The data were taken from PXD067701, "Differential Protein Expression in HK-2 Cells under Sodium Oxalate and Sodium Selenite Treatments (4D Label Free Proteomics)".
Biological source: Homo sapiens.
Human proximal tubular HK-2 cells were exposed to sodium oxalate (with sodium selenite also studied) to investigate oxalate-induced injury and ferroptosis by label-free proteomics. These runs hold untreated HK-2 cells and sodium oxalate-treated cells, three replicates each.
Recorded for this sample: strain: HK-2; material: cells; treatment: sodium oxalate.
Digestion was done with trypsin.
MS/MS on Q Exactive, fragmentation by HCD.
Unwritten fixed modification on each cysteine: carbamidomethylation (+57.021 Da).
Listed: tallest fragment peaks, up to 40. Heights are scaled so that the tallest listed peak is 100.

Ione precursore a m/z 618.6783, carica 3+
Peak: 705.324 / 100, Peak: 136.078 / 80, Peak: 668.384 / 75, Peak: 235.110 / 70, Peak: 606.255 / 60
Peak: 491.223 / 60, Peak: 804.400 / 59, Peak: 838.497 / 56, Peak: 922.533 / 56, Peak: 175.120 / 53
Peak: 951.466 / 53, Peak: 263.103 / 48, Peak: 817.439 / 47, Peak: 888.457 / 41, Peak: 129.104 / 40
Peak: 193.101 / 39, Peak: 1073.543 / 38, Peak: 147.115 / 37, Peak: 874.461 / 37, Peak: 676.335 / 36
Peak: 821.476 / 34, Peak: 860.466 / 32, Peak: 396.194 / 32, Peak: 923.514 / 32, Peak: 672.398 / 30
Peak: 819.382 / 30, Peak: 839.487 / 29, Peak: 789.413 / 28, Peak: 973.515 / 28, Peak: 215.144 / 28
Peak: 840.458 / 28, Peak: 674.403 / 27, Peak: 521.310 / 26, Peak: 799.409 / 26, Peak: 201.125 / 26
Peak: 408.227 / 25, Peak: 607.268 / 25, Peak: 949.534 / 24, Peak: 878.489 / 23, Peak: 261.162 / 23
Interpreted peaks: y1 at 147.12, y3 at 408.23, y4 at 521.31, y4^2+ at 261.16, y5 at 668.38, y7 at 838.50, b7 at 817.44, b8 at 888.46, b10 at 1073.54, y1-H2O at 129.10, y7-NH3 at 821.48, y8-NH3 at 949.53, b7-H2O at 799.41, a2 at 193.10, a8 at 860.47, Imm-Y at 136.08
Likeliest peptide: GYLRPETAQGIFLNFK
Probability correct: 90%
Next best: none in contention
PTMs: none; Molecular formula: C87H132N22O23; Precursor error: +15.9 ppm; Cleavages seen: 8 of 15; Source protein: Glycine--tRNA ligase (GARS1, P41250); Taxon: Homo sapiens; Residues the ladder does not order: G1-T7, N14-F15